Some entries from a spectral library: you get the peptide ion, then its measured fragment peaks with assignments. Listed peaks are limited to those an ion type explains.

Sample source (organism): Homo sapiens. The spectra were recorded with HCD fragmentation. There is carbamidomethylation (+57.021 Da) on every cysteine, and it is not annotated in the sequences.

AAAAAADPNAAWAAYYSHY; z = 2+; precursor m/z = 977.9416
	115.087: I = 5 "a2"
	143.081: I = 22 "b2"
	212.103: I = 5 "PN internal"
	214.118: I = 71 "b3"
	225.098: I = 5 "SH internal"
	257.161: I = 23 "a4"
	258.108: I = 8 "AAD internal"
	283.140: I = 7 "PNA internal"
	285.155: I = 87 "b4"
	319.141: I = 13 "y2"
	328.198: I = 27 "a5"
	329.145: I = 18 "AAAD internal"
	354.179: I = 7 "PNAA internal"
	356.192: I = 74 "b5"
	399.234: I = 9 "a6"
	406.172: I = 13 "y3"
	427.229: I = 27 "b6"
	524.245: I = 5 "b7-H2O"
	542.256: I = 23 "b7"
	569.233: I = 15 "y4"
	707.317: I = 10 "y12^2"
	707.820: I = 11 "y12^2 iso1"
	732.297: I = 20 "y5"
	753.353: I = 5 "b9"
	803.335: I = 19 "y6"
	824.392: I = 10 "b10"
	874.373: I = 28 "y7"
	895.429: I = 6 "b11"
	1060.451: I = 30 "y8"
	1131.490: I = 19 "y9"
	1202.536: I = 9 "y10"
	1395.607: I = 5 "y12-H2O"
	1413.623: I = 100 "y12"
	1528.652: I = 33 "y13"
	1599.683: I = 25 "y14"
	1670.728: I = 11 "y15"
Confidence: confident

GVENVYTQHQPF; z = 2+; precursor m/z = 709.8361
	110.071: I = 9 "Imm-H"
	129.102: I = 94 "a2"
	136.075: I = 14 "Imm-Y"
	157.097: I = 63 "b2"
	166.086: I = 9 "y1"
	186.123: I = 12 "NV-CO internal"
	214.117: I = 11 "NV internal"
	226.081: I = 33 "EN-H2O internal"
	244.092: I = 42 "EN internal"
	263.138: I = 100 "y2"
	266.124: I = 67 "QH internal"
	286.139: I = 18 "b3"
	325.151: I = 14 "VEN-H2O internal"
	343.160: I = 18 "VEN internal"
	367.170: I = 14 "TQH internal"
	373.185: I = 16 "y3-H2O"
	382.171: I = 9 "b4-H2O"
	383.154: I = 34 "b4-NH3"
	391.196: I = 10 "y3"
	394.182: I = 22 "QHQ internal"
	400.181: I = 33 "b4"
	471.256: I = 21 "a5"
	482.222: I = 43 "b5-NH3"
	495.229: I = 64 "TQHQ internal"
	499.248: I = 44 "b5"
	528.257: I = 32 "y4"
	530.234: I = 22 "YTQH internal"
	639.292: I = 9 "y5-NH3"
	740.336: I = 11 "y6-NH3"
	757.360: I = 58 "y6"
	903.397: I = 27 "y7-NH3"
	920.423: I = 83 "y7"
	1019.488: I = 16 "y8"
	1116.513: I = 9 "y9-NH3"
	1133.539: I = 18 "y9"
	1156.536: I = 24 "b10"
Confidence: confident

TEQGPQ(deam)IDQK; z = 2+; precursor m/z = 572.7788
	84.045: I = 19 "Imm-E-H2O"
	84.081: I = 21 "Imm-K-NH3"
	86.097: I = 29 "Imm-L/I"
	101.071: I = 56 "Imm-Q"
	102.056: I = 10 "Imm-E"
	129.103: I = 100 "y1-H2O"
	130.087: I = 12 "y1-NH3"
	147.113: I = 24 "y1"
	186.088: I = 10 "QG internal"
	203.103: I = 71 "a2"
	213.088: I = 4 "b2-H2O"
	215.139: I = 7 "Q(deam)I-CO internal"
	227.103: I = 7 "PQ(deam) internal"
	231.098: I = 59 "b2"
	243.133: I = 6 "Q(deam)I internal"
	257.161: I = 8 "y2-H2O"
	258.145: I = 13 "y2-NH3"
	275.171: I = 27 "y2"
	331.161: I = 8 "a3"
	359.156: I = 15 "b3"
	365.193: I = 4 "y6^2"
	373.176: I = 3 "y3-NH3"
	390.198: I = 23 "y3"
	416.176: I = 4 "b4"
	448.729: I = 23 "y8-H2O^2"
	455.215: I = 3 "PQ(deam)ID internal"
	457.734: I = 14 "y8^2"
	503.284: I = 10 "y4"
	729.377: I = 24 "y6"
	786.399: I = 66 "y7"
	896.449: I = 8 "y8-H2O"
	897.435: I = 41 "y8-NH3"
	914.457: I = 19 "y8"
Confidence: confident